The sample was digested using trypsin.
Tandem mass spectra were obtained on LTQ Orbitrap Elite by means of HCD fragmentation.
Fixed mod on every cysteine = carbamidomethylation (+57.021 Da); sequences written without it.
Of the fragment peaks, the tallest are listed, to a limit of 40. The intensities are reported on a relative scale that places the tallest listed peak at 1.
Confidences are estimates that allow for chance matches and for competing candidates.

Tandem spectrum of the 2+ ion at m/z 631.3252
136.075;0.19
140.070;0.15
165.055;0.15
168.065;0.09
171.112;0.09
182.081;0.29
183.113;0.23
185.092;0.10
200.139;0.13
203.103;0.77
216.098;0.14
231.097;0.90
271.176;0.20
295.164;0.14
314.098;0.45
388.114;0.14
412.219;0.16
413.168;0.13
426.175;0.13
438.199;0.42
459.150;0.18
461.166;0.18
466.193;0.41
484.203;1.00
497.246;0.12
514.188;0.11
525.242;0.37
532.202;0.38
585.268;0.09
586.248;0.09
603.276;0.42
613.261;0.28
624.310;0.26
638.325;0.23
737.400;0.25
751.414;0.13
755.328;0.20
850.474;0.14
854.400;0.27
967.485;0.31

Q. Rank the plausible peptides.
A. TEVSSNHVLIY
Certainty: 99%
Next best: n/a

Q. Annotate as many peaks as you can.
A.
immonium Y 136.075
y1 182.081
a2 203.103
b2 231.097
y2 295.164
SSNH internal 426.175
b7 755.328
b8 854.400
b9 967.485

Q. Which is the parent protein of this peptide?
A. Alpha-2-macroglobulin (A2M, P01023), residues 1408 to 1418.